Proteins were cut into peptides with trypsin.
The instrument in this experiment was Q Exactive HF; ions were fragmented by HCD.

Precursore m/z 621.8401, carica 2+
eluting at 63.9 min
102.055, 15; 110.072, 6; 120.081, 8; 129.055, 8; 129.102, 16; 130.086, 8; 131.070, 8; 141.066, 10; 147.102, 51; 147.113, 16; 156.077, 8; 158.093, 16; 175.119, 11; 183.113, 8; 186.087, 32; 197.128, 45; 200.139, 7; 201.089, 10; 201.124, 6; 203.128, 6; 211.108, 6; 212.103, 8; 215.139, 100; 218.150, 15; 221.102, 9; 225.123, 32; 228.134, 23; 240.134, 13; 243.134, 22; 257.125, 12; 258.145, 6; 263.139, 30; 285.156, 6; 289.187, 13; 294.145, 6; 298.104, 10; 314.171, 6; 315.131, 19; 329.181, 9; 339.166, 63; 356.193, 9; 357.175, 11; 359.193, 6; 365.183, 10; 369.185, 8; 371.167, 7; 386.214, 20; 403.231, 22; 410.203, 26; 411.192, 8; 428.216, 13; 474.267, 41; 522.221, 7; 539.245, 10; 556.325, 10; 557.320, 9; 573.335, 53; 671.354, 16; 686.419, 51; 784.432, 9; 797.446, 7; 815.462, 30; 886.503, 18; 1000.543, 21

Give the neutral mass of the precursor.
1241.666 Da; that is (m/z − 1.00728) times 2.

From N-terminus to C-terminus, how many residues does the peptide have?
It contains 12 residues.

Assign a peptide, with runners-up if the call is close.
ELNAEIVANAAK 99%

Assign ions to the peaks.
{"a2": 215.139, "b3-H2O": 339.166, "y6": 573.335, "y7": 686.419, "y5": 474.267, "NA internal": 186.087, "b2-H2O": 225.123, "y8": 815.462, "b4-H2O": 410.203, "LN internal": 228.134, "b2": 243.134, "y4": 403.231, "y10": 1000.543, "NAE internal": 315.131, "y9": 886.503, "y1-H2O": 129.102, "NA-CO internal": 158.093, "y1": 147.113, "y2": 218.150, "a1": 102.055, "y3": 289.187, "b4": 428.216, "ANA internal": 257.125, "b3": 357.175, "AE internal": 201.089, "b5-H2O": 539.245, "VANA internal": 356.193, "y11^2": 557.320, "a3": 329.181, "b4-NH3": 411.192, "y1-NH3": 130.086, "y8-H2O": 797.446, "y2-H2O": 200.139, "VAN internal": 285.156, "y2-NH3": 201.124, "AEI internal": 314.171}

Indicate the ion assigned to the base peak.
The ion a2 accounts for m/z 215.139: the first 2 residues (EL), charge 1+, minus CO.

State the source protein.
Cilia- and flagella-associated protein 58 central coiled coil domain-containing protein (CHLRE_13g584400v5, A8HUA7), residues 69 to 80.

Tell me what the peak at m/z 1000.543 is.
m/z 1000.543 corresponds to y10, i.e. the last 10 residues (NAEIVANAAK), charge 1+.